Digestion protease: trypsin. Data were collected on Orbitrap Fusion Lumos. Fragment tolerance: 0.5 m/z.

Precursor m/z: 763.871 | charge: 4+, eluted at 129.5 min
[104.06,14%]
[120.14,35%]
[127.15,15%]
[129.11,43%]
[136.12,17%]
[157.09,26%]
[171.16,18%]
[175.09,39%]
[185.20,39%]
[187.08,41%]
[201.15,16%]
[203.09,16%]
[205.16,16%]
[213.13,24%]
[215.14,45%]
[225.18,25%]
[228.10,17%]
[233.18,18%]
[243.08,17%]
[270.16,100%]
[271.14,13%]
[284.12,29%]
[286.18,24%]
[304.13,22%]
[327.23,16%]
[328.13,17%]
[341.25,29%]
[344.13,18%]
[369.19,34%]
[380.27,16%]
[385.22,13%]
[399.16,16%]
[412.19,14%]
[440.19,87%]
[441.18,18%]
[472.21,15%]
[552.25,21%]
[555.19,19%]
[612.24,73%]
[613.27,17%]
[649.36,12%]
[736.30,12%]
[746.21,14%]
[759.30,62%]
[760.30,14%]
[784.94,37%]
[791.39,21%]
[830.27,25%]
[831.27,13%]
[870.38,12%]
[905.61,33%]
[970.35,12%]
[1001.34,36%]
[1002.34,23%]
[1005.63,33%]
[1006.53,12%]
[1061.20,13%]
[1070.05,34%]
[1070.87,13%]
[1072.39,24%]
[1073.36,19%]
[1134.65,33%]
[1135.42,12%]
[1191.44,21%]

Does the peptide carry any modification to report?
No.

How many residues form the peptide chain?
The peptide has 30 residues.

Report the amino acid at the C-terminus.
Arginine (R)

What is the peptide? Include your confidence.
1. GVIVAMTLEEAEAAVHDMLAGNAFGDAGHR [secure]

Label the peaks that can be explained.
270.16 (b3), 440.19 (y4 or b5), 612.24 (y6), 759.30 (y7), 129.11 (a2), 185.20 (y3^2 or b4^2), 175.09 (y1), 784.94 (y15^2), 1001.34 (y10), 120.14 (imm. F), 369.19 (y3 or b4), 1070.05 (y21^2), 1005.63 (y20^2), 905.61 (y18^2), 1134.65 (y22^2), 341.25 (a4), 157.09 (b2 or y1-H2O), 830.27 (y8), 1072.39 (y11), 1002.34 (y10 isotope), 1191.44 (y23^2), 555.19 (y5), 1073.36 (y11 isotope), 613.27 (y6 isotope), 380.27 (y7^2), 760.30 (y7 isotope), 104.06 (imm. M), 831.27 (y8 isotope), 870.38 (y17^2), 970.35 (y19^2)

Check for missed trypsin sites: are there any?
Missed sites: 0.